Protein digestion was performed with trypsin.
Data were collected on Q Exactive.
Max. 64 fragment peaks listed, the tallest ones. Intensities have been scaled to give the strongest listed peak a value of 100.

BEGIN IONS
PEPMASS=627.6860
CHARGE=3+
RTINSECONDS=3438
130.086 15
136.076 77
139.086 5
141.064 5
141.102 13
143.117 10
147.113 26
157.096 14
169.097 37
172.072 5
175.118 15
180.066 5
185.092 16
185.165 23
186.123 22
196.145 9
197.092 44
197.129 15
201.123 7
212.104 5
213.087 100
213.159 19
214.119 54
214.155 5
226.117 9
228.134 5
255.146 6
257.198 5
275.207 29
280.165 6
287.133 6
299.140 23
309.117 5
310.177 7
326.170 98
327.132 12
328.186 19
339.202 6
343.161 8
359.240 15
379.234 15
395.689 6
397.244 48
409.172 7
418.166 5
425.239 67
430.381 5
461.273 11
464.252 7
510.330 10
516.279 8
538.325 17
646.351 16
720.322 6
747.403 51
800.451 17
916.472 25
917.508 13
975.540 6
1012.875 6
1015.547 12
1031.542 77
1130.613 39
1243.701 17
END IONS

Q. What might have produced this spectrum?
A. VNPDLVIVGGGITGQADKK
Chance of being right: 0.99

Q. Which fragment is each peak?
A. 326.170 internal PDL, 1031.542 y11, 425.239 internal PDLV, 214.119 b2, 747.403 y7, 197.092 b2-NH3, 1130.613 y12, 275.207 y2, 147.113 y1, 186.123 a2, 328.186 internal DLV, 1243.701 y13, 538.325 internal PDLVI, 646.351 y6, 130.086 y1-NH3, 917.508 y9, 327.132 internal NPD, 461.273 y4, 516.279 y11++, 409.172 b4-NH3, 287.133 internal TGQ, 257.198 y2-H2O, 228.134 internal GGI, 172.072 internal GGG

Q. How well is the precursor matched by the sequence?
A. The error is -0.3 ppm, given a calculated m/z of 627.6862.

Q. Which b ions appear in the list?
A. b2.

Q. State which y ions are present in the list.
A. y1, y2, y4, y6, y7, y9, y11, y12 and y13.